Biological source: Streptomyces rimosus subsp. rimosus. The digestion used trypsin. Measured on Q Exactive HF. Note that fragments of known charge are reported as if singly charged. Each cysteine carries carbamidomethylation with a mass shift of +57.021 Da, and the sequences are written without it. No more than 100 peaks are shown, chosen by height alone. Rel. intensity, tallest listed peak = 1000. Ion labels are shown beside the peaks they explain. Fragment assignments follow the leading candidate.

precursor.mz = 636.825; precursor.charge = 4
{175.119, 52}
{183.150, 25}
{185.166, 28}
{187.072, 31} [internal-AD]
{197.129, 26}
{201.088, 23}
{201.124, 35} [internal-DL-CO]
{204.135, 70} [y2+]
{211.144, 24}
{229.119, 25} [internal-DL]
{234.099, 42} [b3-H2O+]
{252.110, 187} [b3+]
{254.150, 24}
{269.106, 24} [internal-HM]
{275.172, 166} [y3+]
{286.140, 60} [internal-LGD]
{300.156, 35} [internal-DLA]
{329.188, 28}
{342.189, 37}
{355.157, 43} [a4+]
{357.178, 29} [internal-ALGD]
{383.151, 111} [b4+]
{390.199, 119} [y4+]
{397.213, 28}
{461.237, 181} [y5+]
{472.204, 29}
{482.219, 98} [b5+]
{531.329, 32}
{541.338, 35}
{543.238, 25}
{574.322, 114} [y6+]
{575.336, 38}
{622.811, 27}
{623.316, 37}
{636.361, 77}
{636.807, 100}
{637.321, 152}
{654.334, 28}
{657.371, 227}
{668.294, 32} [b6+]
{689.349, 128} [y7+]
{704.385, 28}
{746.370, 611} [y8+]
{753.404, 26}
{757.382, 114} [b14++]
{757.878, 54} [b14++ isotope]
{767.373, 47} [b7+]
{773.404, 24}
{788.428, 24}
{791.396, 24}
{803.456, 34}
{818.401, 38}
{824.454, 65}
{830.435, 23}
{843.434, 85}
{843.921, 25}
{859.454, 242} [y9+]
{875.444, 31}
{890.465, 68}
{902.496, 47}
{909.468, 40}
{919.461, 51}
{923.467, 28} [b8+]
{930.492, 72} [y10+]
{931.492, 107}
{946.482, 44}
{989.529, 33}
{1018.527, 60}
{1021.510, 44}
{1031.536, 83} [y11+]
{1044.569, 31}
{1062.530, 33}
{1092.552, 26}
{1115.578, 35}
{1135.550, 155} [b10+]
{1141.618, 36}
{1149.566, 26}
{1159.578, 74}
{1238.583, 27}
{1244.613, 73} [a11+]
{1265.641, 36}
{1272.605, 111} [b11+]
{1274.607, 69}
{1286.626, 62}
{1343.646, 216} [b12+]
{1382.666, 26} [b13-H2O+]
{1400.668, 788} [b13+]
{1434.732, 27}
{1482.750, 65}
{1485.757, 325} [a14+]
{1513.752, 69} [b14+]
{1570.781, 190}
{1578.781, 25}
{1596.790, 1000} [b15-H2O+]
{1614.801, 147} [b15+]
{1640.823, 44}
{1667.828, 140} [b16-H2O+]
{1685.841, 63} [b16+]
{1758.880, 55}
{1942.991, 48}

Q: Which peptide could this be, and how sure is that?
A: GGHMVWVRPDHAGLTALGDLADAGK (0.99)

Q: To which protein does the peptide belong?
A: Zinc-type alcohol dehydrogenase-like protein (SRIMR7_07040, A0ABY3YWW4), residues 248 to 272.

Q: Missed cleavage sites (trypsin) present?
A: No site was missed.

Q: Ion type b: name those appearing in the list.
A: b3, b4, b5, b6, b7, b8, b10, b11, b12, b13, b14, b15 and b16.